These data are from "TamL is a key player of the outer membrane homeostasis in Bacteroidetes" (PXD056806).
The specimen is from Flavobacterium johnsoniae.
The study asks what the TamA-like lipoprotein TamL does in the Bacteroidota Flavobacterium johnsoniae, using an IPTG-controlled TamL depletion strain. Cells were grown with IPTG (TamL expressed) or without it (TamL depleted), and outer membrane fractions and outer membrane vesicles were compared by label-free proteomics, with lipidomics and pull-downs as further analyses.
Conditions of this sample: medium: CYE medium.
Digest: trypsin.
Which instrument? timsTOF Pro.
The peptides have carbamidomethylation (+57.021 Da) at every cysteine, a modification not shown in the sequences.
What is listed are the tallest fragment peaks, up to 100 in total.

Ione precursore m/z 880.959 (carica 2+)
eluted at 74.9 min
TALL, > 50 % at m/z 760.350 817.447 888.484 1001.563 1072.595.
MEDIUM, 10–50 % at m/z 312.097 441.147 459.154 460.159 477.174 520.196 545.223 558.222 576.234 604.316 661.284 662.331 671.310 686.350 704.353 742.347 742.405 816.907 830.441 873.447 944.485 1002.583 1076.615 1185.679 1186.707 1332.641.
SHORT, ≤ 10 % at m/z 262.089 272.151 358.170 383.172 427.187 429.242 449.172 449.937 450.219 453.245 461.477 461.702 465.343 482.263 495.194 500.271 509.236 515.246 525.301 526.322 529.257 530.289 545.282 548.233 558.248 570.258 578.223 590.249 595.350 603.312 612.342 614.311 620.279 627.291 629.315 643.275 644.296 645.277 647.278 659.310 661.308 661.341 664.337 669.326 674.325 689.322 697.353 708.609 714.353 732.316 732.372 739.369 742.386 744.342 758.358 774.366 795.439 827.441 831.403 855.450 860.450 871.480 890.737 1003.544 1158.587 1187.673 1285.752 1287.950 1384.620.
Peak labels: 603.31 [y5+], 704.35 [y6+ +T], 817.45 [y7+ +L], 888.48 [y8+ +A], 1001.56 [y9+ +I], 1072.60 [y10+ +A], 1185.68 [y11+ +L], 477.17 [b4+], 576.23 [b5+ +V], 689.32 [b6+ +L], 760.35 [b7+ +A], 873.45 [b8+ +I], 944.49 [b9+ +A], 1158.59 [b11+ +LT], 686.35 [y6-H2O+], 742.41 [y14-NH3++], 459.15 [b4-H2O+], 558.22 [b5-H2O+], 671.31 [b6-H2O+], 742.35 [b7-H2O+], 449.17 [a4+]
Leading candidate: EMSEVLAIALTDQNVK
Posterior probability: 50%
Alternatives: EMSEVLALALTDQNVK (50%)
Measured neutral mass: 1759.903 Da